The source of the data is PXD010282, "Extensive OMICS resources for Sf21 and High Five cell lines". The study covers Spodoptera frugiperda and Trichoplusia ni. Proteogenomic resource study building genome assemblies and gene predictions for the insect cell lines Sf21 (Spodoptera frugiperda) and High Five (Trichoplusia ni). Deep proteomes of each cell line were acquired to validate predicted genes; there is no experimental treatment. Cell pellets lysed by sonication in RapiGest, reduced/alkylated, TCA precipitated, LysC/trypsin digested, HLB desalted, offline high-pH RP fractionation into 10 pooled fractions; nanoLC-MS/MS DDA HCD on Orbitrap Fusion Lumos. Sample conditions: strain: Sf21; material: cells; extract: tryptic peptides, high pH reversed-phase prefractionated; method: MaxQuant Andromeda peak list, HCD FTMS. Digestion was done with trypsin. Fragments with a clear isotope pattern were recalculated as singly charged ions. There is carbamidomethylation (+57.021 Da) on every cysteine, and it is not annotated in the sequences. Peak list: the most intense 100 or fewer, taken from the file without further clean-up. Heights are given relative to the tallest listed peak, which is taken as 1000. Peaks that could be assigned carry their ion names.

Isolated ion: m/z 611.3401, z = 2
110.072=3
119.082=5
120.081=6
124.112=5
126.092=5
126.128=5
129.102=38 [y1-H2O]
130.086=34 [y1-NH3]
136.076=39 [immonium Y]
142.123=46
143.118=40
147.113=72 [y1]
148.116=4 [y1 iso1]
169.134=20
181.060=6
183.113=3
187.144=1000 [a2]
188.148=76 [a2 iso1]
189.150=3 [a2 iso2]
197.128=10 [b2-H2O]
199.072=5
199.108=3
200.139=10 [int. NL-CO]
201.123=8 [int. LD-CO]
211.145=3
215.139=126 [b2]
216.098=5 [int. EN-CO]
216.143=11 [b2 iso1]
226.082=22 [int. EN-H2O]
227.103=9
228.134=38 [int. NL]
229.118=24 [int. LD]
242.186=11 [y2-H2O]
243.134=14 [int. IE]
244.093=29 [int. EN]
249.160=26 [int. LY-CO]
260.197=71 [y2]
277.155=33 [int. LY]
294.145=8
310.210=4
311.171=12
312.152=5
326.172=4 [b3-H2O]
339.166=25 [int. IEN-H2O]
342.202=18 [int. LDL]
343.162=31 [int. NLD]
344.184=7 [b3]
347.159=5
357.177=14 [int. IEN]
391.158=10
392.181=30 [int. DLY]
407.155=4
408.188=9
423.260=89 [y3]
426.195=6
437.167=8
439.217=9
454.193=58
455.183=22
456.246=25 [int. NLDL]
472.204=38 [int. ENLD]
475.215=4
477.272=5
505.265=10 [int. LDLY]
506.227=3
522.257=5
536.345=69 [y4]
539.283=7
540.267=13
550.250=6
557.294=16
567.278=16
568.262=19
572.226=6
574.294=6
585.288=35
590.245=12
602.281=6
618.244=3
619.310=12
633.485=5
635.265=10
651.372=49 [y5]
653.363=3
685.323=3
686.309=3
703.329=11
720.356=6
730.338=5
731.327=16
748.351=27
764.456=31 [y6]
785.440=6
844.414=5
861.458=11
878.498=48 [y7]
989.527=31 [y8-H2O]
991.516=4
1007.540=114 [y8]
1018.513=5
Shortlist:
1. TIENLDLYLK (99%)
Molecular formula: C56H92N12O18
Theoretical neutral mass: 1220.6653 Da
Order not shown by the fragments: T1-I2